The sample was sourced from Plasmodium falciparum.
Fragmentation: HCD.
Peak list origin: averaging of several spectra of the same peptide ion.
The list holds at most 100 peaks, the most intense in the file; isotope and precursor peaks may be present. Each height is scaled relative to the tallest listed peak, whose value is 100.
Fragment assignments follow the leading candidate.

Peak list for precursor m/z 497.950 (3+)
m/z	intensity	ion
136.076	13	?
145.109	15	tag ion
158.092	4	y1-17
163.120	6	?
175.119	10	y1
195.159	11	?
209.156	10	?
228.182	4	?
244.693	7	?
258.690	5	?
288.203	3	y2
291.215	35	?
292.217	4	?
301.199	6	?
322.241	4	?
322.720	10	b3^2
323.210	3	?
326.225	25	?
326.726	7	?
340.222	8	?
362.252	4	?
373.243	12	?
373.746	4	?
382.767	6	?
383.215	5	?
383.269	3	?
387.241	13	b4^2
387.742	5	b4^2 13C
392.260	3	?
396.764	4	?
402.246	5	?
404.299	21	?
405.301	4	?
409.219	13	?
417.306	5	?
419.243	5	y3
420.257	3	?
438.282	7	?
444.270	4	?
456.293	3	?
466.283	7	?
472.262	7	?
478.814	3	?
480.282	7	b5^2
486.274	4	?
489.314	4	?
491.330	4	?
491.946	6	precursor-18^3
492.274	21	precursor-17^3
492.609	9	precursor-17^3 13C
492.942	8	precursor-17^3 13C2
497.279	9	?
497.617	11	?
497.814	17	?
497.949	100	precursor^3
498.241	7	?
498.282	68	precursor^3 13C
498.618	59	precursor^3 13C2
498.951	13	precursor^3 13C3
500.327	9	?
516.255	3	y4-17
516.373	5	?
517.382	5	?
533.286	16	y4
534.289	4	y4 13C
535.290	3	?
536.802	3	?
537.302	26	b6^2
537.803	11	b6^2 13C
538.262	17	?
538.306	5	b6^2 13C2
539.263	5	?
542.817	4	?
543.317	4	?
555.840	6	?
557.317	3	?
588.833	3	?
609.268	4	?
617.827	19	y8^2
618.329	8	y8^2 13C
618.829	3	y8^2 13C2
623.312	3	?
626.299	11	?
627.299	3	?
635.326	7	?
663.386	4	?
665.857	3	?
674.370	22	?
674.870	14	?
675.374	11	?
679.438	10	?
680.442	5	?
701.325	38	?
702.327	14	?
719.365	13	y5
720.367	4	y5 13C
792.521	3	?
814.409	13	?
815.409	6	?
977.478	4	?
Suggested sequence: (itraq4)-IK(itraq4)NEWNMIR (confidence 99%)
Modified residues: an iTRAQ 4-plex tag on the N-terminus and an iTRAQ 4-plex tag on K2
Molecular formula: C61[13C]6H110N18[15N]2O16S
Explained intensity: 45%
Bonds covered: 7 of 8
Order taken from the database: K2-N3